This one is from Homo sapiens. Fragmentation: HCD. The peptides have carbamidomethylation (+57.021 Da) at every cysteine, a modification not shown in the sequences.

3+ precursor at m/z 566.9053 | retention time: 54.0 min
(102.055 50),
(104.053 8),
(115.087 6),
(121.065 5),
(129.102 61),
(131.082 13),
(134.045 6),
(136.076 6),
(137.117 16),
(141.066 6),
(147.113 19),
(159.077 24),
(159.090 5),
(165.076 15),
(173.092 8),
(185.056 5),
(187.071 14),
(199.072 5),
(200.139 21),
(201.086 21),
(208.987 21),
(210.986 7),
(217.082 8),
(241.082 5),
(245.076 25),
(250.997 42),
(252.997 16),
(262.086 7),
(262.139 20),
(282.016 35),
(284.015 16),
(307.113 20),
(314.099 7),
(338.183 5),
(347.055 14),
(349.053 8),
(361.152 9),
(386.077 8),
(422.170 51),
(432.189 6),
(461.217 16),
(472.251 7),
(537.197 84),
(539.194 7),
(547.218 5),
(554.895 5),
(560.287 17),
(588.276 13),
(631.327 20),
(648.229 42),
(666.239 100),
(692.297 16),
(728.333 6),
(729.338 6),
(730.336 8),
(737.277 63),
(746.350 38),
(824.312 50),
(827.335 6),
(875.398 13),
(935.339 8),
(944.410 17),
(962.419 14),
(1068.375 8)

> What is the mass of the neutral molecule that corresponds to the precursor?
First m/z − 1.00728, then × 3: 1697.694 Da.

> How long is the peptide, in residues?
15 amino acid residues.

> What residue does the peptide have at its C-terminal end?
Lysine, symbol K.

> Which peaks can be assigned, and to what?
y1 +K (147.113), y2 +D (262.139), y3 +C (422.170), y4 +N(+0.98) (537.197), y5 +E (666.239), y6 +A (737.277), y7 +S (824.312), y9 +DE (1068.375), b2 +AK (200.139), b4 +TC (461.217), b5 +V (560.287), b6 +A (631.327), b7 +D (746.350), b8 +E (875.398), b9 +S (962.419), y1-18 (129.102), y5-18 (648.229), y8-18 (935.339), b7-18 (728.333), b9-18 (944.410), int(SA-28) (131.082), int(SA-18) (141.066), int(SA) (159.077), int(AE-28) (173.092), int(AD) (187.071), int(ES-18) (199.072), int(AE) (201.086), int(ES) (217.082), int(DE) (245.076), int(TC) (262.086), int(TCV) (361.152), int(TCVA) (432.189), E immonium (102.055)

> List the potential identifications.
#1 AKTCVADESAEN(+0.98)CDK: 0.99

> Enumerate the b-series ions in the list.
b2, b4, b5, b6, b7, b8 and b9.

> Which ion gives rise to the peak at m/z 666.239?
It is y5 at m/z 666.239: the last 5 residues (ENCDK), charge 1+.